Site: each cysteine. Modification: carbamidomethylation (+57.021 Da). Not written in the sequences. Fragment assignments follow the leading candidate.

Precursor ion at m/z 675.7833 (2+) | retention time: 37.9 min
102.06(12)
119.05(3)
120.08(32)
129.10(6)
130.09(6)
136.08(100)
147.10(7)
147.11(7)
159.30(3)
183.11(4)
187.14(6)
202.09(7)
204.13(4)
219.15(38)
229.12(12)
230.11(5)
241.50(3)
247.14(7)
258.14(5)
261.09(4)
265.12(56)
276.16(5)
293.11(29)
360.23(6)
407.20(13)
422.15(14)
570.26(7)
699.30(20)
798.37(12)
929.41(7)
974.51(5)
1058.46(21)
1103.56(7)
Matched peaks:
147.11 y1 +K
276.16 y2 +E
407.20 y3 +M
570.26 y4 +Y
699.30 y5 +E
798.37 y6 +V
929.41 y7 +M
1058.46 y8 +E
293.11 b2 +YE
422.15 b3 +E
129.10 y1-H2O
130.09 y1-NH3
258.14 y2-H2O
265.12 a2
229.12 internal VE
261.09 internal EM
102.06 immonium E
136.08 immonium Y
Best hit: YEEMVEYMEK (98%)
PTMs: none | Elemental formula: C59H87N11O21S2 | Matched intensity: 71% | Backbone bonds with an ion: 8 of 9 | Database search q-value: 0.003 | From protein: 14-3-3-like protein GF14-C (GF14C, Q6ZKC0) | Protein positions: 19-28 | Protein's organism: Oryza sativa | Precursor neutral mass: 1349.552 Da

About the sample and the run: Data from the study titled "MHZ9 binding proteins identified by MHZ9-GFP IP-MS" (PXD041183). This one is from Oryza sativa. The digest was prepared with trypsin. Instrument: Q Exactive.